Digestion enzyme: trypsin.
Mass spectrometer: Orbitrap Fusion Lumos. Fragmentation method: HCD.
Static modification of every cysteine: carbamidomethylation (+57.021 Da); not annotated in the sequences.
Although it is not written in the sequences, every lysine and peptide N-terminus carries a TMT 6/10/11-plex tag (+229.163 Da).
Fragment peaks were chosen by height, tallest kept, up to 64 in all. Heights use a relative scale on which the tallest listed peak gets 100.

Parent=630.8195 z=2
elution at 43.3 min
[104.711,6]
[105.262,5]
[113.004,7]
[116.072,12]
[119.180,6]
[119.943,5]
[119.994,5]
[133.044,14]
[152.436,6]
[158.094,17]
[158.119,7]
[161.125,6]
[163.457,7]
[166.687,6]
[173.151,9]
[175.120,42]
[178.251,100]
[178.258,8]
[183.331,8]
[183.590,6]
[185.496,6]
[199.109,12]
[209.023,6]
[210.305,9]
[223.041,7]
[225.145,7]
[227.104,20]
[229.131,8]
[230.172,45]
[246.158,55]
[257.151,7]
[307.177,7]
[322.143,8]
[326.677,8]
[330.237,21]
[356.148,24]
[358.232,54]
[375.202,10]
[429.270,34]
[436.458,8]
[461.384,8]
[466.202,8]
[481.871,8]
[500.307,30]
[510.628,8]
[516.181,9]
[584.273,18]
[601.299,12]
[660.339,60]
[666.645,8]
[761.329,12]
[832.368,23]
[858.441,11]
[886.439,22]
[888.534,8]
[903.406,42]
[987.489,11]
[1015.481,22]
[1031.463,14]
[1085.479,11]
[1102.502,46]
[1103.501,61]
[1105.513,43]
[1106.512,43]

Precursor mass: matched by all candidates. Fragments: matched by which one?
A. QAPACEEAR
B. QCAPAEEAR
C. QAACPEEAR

Answer: C, QAACPEEAR. The counts of b and y ions that match are 9 for A, 7 for B and 13 for C.

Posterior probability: 99%
What each peak is: 133.044 = imm. C(cam) | 158.094 = y1-NH3 | 175.120 = y1 | 199.109 = int. PE-CO | 227.104 = int. PE | 229.131 = y2-NH3 | 230.172 = cleaved tag | 246.158 = y2 | 330.237 = a1 | 356.148 = int. PEE | 358.232 = b1 | 375.202 = y3 | 429.270 = b2 | 500.307 = b3 | 516.181 = int. CPEE | 584.273 = y5-NH3 | 601.299 = y5 | 660.339 = b4 | 761.329 = y6 | 832.368 = y7 | 858.441 = a6 | 886.439 = b6 | 903.406 = y8 | 987.489 = a7 | 1015.481 = b7